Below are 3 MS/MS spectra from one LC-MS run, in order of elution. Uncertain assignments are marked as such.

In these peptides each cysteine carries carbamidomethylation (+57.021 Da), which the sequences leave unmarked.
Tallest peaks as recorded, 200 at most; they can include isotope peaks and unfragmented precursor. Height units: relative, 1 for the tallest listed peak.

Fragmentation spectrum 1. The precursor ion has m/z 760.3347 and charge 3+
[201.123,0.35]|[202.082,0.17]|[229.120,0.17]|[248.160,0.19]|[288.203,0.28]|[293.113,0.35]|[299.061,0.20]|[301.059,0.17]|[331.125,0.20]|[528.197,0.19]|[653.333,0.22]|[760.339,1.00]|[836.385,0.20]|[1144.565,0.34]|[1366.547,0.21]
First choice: EVYESPEGDEPEQHYIETK - 60%
Peak labels: y2 = 248.160 | y9 = 1144.565 | y14(2+) = 836.385 | b2 = 229.120 | a2 = 201.123 | precursor(3+) = 760.339 | int PEGDE = 528.197

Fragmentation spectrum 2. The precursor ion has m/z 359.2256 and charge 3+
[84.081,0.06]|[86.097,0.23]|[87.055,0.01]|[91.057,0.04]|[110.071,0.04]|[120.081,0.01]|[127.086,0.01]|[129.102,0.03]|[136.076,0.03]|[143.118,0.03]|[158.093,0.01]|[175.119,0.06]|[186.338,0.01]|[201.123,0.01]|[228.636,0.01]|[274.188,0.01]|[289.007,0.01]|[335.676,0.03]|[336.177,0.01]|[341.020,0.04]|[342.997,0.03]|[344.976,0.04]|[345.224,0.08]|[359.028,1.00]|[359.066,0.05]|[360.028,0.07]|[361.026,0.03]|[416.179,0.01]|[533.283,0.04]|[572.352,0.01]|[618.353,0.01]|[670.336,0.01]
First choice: YKLVGGLAVR - 99%
Monoisotopic mass: 1074.6550 Da
Protein: Small ribosomal subunit protein uS3 (rps-3, P48152)
Location: 109-118
Peak labels: y1 = 175.119 | y2 = 274.188 | y3 = 345.224 | y6 = 572.352 | y1-17 = 158.093 | immonium K-17 = 84.081 | immonium L/I = 86.097 | immonium Y = 136.076

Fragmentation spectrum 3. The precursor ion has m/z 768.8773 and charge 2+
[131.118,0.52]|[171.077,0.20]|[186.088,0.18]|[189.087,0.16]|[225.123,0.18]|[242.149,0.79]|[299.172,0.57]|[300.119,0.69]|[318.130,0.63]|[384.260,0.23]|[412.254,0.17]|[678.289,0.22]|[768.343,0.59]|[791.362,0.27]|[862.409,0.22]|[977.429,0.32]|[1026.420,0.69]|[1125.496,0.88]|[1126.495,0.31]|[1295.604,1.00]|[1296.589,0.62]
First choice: IQGLVEEGCNVYR - 90%
Monoisotopic mass: 1535.7402 Da
Protein: cathepsin X (cpz-2, P92005)
Location: 305-317
Peak labels: y8 = 1026.420 | y9 = 1125.496 | y11 = 1295.604 | b2 = 242.149 | b3 = 299.172 | b4 = 412.254 | b2-17 = 225.123 | a4 = 384.260 | int QG = 186.088 | y9 iso1 = 1126.495

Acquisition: Species: Caenorhabditis elegans. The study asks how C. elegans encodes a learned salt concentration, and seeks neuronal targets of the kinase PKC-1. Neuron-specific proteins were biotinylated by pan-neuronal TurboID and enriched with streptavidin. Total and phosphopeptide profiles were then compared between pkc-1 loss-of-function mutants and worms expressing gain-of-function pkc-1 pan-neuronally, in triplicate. Sample conditions: material: whole animals, neuronal proteins labelled by TurboID; genotype: pkc-1(nj3) loss of function; pan-neuronal TurboID; time: young adult; extract: streptavidin-enriched proteins, total peptides. Proteins were proteolysed with trypsin. Instrument: Q Exactive HF; fragmentation: HCD.